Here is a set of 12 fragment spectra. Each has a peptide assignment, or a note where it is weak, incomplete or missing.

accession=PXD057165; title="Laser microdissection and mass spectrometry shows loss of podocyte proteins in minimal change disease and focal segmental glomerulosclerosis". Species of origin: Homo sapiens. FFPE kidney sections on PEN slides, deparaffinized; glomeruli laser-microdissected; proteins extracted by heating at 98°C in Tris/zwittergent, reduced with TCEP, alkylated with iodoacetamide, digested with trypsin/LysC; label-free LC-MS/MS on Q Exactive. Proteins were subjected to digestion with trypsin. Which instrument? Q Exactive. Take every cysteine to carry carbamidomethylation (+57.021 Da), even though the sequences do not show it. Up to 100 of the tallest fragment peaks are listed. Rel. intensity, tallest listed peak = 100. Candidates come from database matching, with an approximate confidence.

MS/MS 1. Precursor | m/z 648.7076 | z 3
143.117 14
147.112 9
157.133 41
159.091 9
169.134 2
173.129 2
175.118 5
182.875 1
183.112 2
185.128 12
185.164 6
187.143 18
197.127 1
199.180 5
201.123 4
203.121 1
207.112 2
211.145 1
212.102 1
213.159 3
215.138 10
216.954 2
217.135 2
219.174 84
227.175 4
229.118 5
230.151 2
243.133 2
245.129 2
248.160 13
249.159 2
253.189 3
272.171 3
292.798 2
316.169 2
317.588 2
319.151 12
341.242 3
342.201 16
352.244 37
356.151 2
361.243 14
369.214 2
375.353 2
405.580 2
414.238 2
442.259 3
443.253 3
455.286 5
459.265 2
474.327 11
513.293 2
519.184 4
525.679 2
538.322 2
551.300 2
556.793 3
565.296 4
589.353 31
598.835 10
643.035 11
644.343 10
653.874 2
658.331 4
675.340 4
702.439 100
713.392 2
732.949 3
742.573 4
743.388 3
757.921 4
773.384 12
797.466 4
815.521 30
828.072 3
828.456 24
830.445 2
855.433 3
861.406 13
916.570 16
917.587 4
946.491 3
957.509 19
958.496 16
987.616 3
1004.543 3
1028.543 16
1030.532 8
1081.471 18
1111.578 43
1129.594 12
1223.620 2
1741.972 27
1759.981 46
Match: no reliable match

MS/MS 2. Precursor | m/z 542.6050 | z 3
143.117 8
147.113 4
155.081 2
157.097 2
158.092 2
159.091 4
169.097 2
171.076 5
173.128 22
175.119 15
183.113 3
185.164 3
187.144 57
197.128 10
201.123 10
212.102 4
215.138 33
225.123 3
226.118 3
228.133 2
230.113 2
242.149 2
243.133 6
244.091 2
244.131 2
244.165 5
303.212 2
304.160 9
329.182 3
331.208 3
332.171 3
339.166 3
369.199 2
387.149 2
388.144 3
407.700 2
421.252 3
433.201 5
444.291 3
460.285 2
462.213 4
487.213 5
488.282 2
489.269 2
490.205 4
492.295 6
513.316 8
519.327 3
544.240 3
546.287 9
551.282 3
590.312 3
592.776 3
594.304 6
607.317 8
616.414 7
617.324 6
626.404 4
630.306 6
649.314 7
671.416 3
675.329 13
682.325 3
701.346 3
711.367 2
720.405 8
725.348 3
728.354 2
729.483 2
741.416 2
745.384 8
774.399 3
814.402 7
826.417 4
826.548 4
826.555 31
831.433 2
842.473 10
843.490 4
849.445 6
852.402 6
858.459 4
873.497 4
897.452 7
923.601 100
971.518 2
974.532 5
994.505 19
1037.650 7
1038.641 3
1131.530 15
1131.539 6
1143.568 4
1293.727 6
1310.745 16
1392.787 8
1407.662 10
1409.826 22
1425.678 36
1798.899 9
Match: TVQIEASTVEIEER and a sodium ion in place of a proton (+21.982 Da), position not fixed by the fragments (prob. 90%)
Organism: Homo sapiens
Peaks accounted for: y1-NH3 = 158.092 | a2 = 173.128 | y1 = 175.119 | b2-H2O = 183.113 | b2 = 201.123 | y2 = 304.160 | b3 = 329.182 | y3 = 433.201 | y4 = 546.287 | y10²⁺ = 592.776 | y11²⁺ = 649.314 | y5 = 675.329 | y6 = 774.399 | b8 = 852.402 | y12-H2O = 1407.662 | y12 = 1425.678

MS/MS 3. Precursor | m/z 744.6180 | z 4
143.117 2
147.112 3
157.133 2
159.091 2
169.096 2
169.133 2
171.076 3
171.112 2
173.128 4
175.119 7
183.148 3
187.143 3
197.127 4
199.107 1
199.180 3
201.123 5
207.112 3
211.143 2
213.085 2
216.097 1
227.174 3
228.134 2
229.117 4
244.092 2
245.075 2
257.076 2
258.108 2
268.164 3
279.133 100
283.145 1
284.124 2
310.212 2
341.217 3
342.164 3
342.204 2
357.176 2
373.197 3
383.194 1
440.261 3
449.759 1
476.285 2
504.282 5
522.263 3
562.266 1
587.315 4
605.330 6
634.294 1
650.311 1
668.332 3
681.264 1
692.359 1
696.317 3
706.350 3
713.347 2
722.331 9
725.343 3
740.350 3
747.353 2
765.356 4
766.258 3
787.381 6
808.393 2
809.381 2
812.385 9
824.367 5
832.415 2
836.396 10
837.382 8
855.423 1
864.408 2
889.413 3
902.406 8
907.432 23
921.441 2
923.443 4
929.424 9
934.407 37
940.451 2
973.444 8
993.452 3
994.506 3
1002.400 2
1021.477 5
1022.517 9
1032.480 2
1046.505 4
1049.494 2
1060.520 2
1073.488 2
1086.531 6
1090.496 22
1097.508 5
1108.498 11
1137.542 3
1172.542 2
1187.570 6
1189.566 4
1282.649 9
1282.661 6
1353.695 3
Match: RPETPSSGPLDEEGAVAPVLAN(deam)GHAPYSR (prob. 99%)
Mods: deamidation on N22 | Calculated monoisotopic mass: 2974.4421 Da | Bond coverage: 14 of 28 | Organism: Homo sapiens
Peaks accounted for: y1 = 175.119 | y6-NH3²⁺ = 357.176 | y4 = 522.263 | b6 = 668.332 | precursor-NH3⁴⁺ = 740.350 | y7 = 787.381 | b8 = 812.385 | y17²⁺ = 855.423 | y8 = 902.406 | y28³⁺ = 940.451 | y9 = 973.444 | b10 = 1022.517 | y10 = 1086.531 | b11 = 1137.542 | y24-NH3²⁺ = 1189.566 | y12 = 1282.649 | y13 = 1353.695

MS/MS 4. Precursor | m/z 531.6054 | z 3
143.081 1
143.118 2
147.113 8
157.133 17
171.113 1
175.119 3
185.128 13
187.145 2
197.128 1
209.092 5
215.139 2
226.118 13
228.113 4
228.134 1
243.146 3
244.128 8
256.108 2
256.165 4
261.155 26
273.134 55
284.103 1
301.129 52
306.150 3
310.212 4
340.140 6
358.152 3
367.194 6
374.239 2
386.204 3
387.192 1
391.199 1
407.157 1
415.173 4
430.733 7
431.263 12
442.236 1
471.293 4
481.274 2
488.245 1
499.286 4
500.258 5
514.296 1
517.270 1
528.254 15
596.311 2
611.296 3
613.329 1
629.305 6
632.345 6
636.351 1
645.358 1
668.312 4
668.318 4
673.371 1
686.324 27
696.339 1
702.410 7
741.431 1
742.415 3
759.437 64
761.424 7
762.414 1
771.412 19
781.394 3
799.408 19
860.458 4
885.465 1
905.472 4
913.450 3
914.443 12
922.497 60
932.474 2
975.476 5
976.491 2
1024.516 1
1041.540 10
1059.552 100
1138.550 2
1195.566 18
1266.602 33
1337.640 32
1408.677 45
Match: ALAAAGYDVEK(me)NNSR (prob. 90%)
Mods: methylation on K11 | Calculated monoisotopic mass: 1591.7954 Da | Bond coverage: 9 of 14
Peaks accounted for: a2 = 157.133 | y1 = 175.119 | b2 = 185.128 | b3 = 256.165 | internal EK(me)N = 386.204 | internal AGYD = 407.157 | y7²⁺ = 430.733 | y8²⁺ = 488.245 | y5 = 632.345 | y7 = 860.458 | y8 = 975.476 | y9 = 1138.550 | y10 = 1195.566 | y11 = 1266.602 | y12 = 1337.640 | y13 = 1408.677

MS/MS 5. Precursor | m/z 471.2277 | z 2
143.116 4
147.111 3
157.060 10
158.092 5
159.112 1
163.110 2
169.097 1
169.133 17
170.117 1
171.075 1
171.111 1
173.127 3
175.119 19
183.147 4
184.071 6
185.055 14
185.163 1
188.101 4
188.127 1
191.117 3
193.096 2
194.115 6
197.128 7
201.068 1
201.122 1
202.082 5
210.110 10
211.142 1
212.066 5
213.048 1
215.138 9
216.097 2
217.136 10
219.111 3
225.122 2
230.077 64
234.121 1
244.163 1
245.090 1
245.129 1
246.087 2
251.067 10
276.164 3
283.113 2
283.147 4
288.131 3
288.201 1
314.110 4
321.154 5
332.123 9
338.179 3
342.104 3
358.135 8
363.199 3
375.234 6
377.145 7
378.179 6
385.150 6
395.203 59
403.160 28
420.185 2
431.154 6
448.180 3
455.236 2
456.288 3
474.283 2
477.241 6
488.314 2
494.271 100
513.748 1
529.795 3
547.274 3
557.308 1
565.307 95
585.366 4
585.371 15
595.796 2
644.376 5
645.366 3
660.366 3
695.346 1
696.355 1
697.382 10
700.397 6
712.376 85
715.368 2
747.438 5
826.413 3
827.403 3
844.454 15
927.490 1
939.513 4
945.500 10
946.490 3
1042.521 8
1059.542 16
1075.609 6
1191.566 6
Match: NN(deam)FAVGYR (prob. 70%); alternatively N(deam)NFAVGYR (prob. 25%)
The site of the modification is ambiguous.
Organism: Homo sapiens
Peaks accounted for for the leading candidate: internal AV-CO = 143.116 | y1-NH3 = 158.092 | internal AV = 171.111 | y1 = 175.119 | internal FA-CO = 191.117 | a2 = 202.082 | b2-H2O = 212.066 | b2-NH3 = 213.048 | internal FA = 219.111 | b2 = 230.077 | y2-NH3 = 321.154 | y2 = 338.179 | b3 = 377.145 | y3-NH3 = 378.179 | y3 = 395.203 | a4 = 420.185 | b4-NH3 = 431.154 | b4 = 448.180 | y4-NH3 = 477.241 | y4 = 494.271 | y5 = 565.307 | y6-NH3 = 695.346 | y6 = 712.376 | y7 = 827.403

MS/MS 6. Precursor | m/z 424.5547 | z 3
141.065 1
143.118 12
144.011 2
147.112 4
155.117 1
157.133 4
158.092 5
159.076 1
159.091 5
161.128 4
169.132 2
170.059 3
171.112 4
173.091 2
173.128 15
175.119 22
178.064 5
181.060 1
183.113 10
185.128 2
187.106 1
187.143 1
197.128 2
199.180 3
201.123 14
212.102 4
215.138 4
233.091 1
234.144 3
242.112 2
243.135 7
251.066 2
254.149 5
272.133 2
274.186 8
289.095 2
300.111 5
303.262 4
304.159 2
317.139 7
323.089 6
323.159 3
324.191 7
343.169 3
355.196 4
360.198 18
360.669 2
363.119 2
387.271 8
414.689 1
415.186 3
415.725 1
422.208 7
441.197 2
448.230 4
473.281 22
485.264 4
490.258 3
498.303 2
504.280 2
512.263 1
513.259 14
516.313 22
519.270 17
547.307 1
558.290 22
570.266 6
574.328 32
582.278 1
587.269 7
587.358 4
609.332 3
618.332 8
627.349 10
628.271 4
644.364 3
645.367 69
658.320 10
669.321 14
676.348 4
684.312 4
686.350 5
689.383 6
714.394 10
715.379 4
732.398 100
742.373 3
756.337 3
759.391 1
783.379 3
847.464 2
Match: CRPVN(deam)QEIVR (prob. 70%); alternatively CRPVNQ(deam)EIVR (prob. 25%)
The site of the modification is ambiguous.
Organism: Homo sapiens
Peaks accounted for for the leading candidate: y1-NH3 = 158.092 | y1 = 175.119 | y2 = 274.186 | b2-NH3 = 300.111 | b2 = 317.139 | y3 = 387.271 | a4 = 485.264 | y4-H2O = 498.303 | b4 = 513.259 | y4 = 516.313 | y9-H2O²⁺ = 547.307 | y5-NH3 = 627.349 | y6-NH3 = 742.373 | b6 = 756.337 | y6 = 759.391

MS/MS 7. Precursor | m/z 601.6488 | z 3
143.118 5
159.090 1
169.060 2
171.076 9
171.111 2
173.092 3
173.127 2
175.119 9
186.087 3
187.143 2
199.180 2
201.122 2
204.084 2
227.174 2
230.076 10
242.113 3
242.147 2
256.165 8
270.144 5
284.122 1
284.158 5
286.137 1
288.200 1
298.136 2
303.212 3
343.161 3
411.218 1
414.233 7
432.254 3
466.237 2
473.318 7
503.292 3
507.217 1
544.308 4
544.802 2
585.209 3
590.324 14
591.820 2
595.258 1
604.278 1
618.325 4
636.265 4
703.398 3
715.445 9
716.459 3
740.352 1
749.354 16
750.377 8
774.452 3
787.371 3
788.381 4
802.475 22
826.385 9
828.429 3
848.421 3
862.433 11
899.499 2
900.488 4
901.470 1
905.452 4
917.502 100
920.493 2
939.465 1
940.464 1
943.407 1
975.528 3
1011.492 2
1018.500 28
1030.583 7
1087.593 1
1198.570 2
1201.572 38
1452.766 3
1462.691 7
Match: unidentified

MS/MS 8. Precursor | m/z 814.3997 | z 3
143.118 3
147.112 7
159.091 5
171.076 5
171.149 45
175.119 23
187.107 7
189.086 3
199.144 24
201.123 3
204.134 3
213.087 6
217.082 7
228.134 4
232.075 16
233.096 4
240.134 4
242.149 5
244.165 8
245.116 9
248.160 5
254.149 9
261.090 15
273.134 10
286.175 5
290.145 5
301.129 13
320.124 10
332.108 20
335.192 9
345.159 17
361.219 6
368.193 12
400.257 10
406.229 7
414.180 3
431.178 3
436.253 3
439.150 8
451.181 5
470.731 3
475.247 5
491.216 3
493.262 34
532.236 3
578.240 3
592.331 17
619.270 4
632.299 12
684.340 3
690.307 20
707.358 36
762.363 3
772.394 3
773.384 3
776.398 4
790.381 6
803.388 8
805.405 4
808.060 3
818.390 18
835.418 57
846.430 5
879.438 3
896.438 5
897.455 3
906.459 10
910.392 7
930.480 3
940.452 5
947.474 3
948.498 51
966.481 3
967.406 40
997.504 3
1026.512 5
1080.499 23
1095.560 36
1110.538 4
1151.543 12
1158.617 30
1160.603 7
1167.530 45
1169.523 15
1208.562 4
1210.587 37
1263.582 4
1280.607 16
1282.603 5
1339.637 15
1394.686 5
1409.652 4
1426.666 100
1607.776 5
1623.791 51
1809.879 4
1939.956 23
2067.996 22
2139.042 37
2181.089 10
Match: MEIQEMQLKEAK(ac)HIAEEADR (prob. 25%); alternatively MEIQEMQLK(ac)EAKHIAEEADR (prob. 10%)
The site of the modification is ambiguous.
Peaks accounted for for the leading candidate: immonium K(ac) = 143.118 | y1 = 175.119 | a2 = 233.096 | b2 = 261.090 | y2 = 290.145 | y5-H2O²⁺ = 301.129 | y8²⁺ = 470.731 | y5 = 619.270 | y6 = 690.307 | y13²⁺ = 776.398 | y7 = 803.388 | y15-NH3²⁺ = 897.455 | y8 = 940.452 | y9 = 1110.538 | y16 = 1939.956 | y17 = 2067.996 | y18 = 2181.089

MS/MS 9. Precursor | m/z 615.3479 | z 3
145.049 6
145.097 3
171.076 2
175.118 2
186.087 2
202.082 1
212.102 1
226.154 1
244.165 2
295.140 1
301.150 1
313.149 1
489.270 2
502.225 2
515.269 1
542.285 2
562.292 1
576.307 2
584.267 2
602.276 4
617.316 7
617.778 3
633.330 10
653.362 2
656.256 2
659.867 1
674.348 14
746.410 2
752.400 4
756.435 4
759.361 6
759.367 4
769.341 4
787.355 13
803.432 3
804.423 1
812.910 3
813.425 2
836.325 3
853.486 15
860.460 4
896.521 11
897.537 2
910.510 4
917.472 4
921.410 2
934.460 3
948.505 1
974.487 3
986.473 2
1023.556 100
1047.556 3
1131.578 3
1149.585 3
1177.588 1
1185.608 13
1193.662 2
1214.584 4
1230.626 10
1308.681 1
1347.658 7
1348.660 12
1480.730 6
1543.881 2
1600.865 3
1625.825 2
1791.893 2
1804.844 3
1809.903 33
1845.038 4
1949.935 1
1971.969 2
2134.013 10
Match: ASAAPKPEPVPVQK(me)GEPK (prob. 30%); alternatively ASAAPKPEPVPVQKGE(me)PK (prob. 5%)
The site of the modification is ambiguous.
Peaks accounted for for the leading candidate: b3-H2O = 212.102 | y2-H2O = 226.154 | y2 = 244.165 | b4 = 301.150 | y12²⁺ = 659.867 | b8 = 752.400 | y8 = 896.521 | b10 = 948.505 | y14 = 1543.881 | b16 = 1600.865

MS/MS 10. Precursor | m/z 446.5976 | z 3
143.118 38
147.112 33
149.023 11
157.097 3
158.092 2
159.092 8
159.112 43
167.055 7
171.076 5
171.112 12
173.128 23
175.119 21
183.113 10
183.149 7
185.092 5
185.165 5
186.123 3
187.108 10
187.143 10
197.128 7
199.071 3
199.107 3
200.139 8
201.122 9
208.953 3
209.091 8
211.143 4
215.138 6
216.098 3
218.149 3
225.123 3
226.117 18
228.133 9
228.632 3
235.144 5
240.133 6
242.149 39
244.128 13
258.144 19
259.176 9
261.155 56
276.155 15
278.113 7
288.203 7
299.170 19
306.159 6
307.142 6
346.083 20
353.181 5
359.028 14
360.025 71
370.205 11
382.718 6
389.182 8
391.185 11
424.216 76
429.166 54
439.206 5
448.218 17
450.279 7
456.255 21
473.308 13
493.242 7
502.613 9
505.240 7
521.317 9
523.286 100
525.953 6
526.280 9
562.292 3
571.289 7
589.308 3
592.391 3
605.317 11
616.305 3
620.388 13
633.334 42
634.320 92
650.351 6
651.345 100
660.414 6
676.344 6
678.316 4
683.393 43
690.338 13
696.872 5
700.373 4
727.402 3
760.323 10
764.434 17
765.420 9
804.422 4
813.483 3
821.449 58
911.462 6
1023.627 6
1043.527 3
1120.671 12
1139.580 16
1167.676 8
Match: AVHK(me)AVLTIDEK (prob. 40%)
Peaks accounted for: a2 = 143.118 | y1 = 147.112 | b2 = 171.112 | y4-NH3²⁺ = 244.128 | y2-H2O = 258.144 | y2 = 276.155 | y3 = 391.185 | b4 = 450.279 | b5 = 521.317 | a6 = 592.391 | y5 = 605.317 | b6 = 620.388 | y10 = 1167.676

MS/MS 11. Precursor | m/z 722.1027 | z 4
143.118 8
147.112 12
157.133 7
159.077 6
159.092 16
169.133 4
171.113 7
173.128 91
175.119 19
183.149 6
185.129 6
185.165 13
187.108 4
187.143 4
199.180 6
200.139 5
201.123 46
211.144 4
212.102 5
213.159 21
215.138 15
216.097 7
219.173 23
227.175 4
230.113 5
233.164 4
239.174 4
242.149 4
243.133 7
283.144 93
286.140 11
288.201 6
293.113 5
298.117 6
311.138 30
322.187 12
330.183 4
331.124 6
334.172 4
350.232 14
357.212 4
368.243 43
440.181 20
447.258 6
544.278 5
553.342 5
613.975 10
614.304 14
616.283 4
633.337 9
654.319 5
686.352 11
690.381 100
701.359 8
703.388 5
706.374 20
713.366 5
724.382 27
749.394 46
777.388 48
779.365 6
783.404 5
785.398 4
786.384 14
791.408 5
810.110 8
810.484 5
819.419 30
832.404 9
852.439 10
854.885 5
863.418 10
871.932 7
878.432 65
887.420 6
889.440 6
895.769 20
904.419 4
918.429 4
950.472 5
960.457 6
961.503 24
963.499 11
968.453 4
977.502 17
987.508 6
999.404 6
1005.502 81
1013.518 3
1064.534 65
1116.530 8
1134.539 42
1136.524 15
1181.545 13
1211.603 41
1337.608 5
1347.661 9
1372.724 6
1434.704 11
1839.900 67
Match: NLTN(deam)DWEDHLAVKHFSVEGQLEFR (prob. 55%); alternatively N(deam)LTNDWEDHLAVKHFSVEGQLEFR (prob. 35%)
Organism: Homo sapiens
Peaks accounted for for the leading candidate: immonium W = 159.092 | y1 = 175.119 | a2 = 200.139 | y2 = 322.187 | y6 = 749.394 | y7 = 878.432 | b23³⁺ = 904.419 | y8 = 977.502 | y9 = 1064.534 | y10 = 1211.603

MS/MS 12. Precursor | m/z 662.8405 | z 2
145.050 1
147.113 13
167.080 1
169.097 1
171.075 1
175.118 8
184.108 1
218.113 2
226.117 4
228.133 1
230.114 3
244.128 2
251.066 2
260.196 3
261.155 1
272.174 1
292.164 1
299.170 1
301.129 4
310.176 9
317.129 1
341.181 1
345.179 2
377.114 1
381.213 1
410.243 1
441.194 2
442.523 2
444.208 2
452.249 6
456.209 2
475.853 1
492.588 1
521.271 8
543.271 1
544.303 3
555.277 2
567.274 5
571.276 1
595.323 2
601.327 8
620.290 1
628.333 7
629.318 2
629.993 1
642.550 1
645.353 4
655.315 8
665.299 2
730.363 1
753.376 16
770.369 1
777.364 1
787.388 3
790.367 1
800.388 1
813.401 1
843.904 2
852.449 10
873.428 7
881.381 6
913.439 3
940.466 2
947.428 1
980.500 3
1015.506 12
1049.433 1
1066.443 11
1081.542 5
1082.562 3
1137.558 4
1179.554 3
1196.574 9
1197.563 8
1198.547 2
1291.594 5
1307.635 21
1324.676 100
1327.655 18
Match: KN(deam)TQVVSDAAYK (prob. 99%)
Mods: deamidation on N2 | Calculated monoisotopic mass: 1323.6670 Da | Bond coverage: 10 of 11 | Organism: Homo sapiens
Peaks accounted for: y1 = 147.113 | b2-H2O = 226.117 | b2 = 244.128 | y2-H2O = 292.164 | y2 = 310.176 | b3 = 345.179 | y3 = 381.213 | internal N(deam)TQV = 444.208 | y4 = 452.249 | b4-NH3 = 456.209 | b5-NH3 = 555.277 | y5 = 567.274 | y7 = 753.376 | y8 = 852.449 | b8 = 873.428 | y9 = 980.500 | b10 = 1015.506 | y10 = 1081.542 | y11-NH3 = 1179.554 | y11 = 1196.574 | precursor = 1324.676